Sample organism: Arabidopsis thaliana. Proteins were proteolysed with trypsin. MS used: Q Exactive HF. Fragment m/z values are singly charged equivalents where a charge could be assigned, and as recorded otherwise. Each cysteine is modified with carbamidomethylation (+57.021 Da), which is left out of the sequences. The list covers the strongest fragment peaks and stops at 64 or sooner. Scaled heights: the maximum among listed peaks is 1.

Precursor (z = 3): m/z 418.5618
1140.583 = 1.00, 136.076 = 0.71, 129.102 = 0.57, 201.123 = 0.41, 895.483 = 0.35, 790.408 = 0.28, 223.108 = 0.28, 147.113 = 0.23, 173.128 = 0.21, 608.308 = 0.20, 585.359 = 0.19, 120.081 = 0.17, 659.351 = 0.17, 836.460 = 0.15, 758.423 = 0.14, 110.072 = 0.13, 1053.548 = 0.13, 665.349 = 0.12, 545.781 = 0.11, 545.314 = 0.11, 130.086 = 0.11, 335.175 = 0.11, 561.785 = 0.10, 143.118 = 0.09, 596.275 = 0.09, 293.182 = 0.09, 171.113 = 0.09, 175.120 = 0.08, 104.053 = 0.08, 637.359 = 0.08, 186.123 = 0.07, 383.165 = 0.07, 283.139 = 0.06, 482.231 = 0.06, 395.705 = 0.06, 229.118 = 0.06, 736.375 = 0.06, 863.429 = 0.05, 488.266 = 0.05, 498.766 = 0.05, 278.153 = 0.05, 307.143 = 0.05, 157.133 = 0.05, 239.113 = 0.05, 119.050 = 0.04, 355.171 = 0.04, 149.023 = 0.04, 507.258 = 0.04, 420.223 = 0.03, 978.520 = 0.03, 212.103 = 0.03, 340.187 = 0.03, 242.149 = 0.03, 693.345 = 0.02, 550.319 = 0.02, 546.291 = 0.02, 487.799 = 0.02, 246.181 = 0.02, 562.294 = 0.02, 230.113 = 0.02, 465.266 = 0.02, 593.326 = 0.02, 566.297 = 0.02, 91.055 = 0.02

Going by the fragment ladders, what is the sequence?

Precursor (3+) at m/z 418.5618: neutral mass 1252.664 Da.

y series, read from the C-terminus, starting from water plus a proton (19.018):
y1 147.113: +128.095 = K
y2 278.153: +131.040 = M
y3 335.175: +57.022 = G
y5 545.314: +210.139 = perhaps L/I + P (order unknown)
y6 659.351: +114.037 = N
y7 758.423: +99.072 = V
y8 895.483: +137.060 = H
y10 1053.548: +158.065 = perhaps A + S, or G + T (order unknown)
y11 1140.583: +87.035 = S
Difference between MH+ and the last y ion: 113.09 = L/I

So far the sequence reads LS[158.065 Da]HVN[210.139 Da]GMK, with masses in place of the unread parts. L stands for leucine or isoleucine, which have the same mass.

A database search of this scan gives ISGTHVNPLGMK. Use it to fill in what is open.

- GT: calculated 158.069, observed 158.065
- PL: calculated 210.137, observed 210.139
The whole peptide comes to 1252.660 Da, against 1252.664 measured.

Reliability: 99%
Explained peaks:
  104.053 Imm-M
  110.072 Imm-H
  129.102 y1-H2O
  130.086 y1-NH3
  143.118 LG-CO internal
  147.113 y1
  171.113 LG internal
  173.128 a2
  201.123 b2
  212.103 NP internal
  239.113 TH internal
  278.153 y2
  335.175 y3
  383.165 SGTH internal
  498.766 y9++
  545.314 y5
  561.785 y11-H2O++
  659.351 y6
  758.423 y7
  895.483 y8
  978.520 y9-H2O
  1053.548 y10
  1140.583 y11